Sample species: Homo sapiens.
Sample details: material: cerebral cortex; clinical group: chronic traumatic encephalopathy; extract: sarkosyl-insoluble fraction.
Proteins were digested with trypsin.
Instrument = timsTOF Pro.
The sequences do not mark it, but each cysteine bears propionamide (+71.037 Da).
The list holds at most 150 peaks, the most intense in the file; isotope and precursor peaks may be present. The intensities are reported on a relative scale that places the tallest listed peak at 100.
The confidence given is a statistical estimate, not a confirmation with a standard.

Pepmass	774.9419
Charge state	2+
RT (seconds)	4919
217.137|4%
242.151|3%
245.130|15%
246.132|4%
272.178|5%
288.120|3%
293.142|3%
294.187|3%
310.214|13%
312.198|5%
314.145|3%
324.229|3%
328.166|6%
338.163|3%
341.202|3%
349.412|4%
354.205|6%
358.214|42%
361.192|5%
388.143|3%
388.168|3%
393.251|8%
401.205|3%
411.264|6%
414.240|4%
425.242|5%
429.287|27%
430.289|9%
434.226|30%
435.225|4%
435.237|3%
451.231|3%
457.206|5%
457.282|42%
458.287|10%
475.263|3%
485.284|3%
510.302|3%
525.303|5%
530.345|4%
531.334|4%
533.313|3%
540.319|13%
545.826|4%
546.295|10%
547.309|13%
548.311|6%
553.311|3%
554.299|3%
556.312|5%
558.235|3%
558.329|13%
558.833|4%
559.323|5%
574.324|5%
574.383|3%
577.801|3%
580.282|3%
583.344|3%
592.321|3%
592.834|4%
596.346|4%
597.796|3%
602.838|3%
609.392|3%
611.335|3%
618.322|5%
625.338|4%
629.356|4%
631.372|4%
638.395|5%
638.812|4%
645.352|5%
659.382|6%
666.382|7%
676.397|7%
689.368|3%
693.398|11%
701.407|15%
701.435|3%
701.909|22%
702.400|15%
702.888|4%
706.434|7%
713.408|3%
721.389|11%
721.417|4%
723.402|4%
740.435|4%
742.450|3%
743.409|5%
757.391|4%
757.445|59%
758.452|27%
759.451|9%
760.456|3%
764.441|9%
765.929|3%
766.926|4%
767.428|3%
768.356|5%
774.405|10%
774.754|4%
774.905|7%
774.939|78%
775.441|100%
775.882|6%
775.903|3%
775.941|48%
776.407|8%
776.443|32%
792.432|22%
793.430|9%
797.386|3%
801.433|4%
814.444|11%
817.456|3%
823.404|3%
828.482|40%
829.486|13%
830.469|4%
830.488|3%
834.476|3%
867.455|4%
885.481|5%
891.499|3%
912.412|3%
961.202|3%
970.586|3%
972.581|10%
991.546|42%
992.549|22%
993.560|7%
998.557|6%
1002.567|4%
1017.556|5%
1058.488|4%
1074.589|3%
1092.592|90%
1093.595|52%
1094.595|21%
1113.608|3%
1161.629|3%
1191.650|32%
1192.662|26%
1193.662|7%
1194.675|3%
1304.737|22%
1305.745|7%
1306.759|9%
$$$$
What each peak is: 434.226: y4, 547.309: y5, 757.445: y7, 828.482: y8, 991.546: y9, 1092.592: y10, 1191.650: y11, 1304.737: y12, 701.407: y13++, 245.130: b2, 358.214: b3, 457.282: b4, 558.329: b5, 721.389: b6, 792.432: b7, 1002.567: b9, 1074.589: y10-H2O, 540.319: b5-H2O, 217.137: a2, 429.287: a4, 693.398: a6, 765.929: precursor-H2O++, 774.939: precursor++, 288.120: internal SAE, 310.214: internal PLV, 324.229: internal PII, 401.205: internal ISAE, 411.264: internal PLVT, 435.225: internal VTYA, 574.324: internal PLVTY, 246.132: b2 isotope, 430.289: a4 isotope, 458.287: b4 isotope, 548.311: y5 isotope, 701.909: y13++ isotope, 758.452: y7 isotope, 759.451: y7 2nd isotope, 760.456: y7 3rd isotope, 775.441: precursor++ isotope, 775.941: precursor++ 2nd isotope, 776.443: precursor++ 3rd isotope, 793.430: b7 isotope, 829.486: y8 isotope, 830.488: y8 2nd isotope, 992.549: y9 isotope, 993.560: y9 2nd isotope, 1093.595: y10 isotope, 1094.595: y10 2nd isotope, 1192.662: y11 isotope, 1193.662: y11 2nd isotope, 1194.675: y11 3rd isotope, 1305.745: y12 isotope, 1306.759: y12 2nd isotope
Leading candidate: FPLVTYAPIISAEK 99%
Modifications: none
Intensity explained: 72%
Cleavages seen: 9 of 13
Observed mass: 1547.869 Da
Termini: one end was not made by the enzyme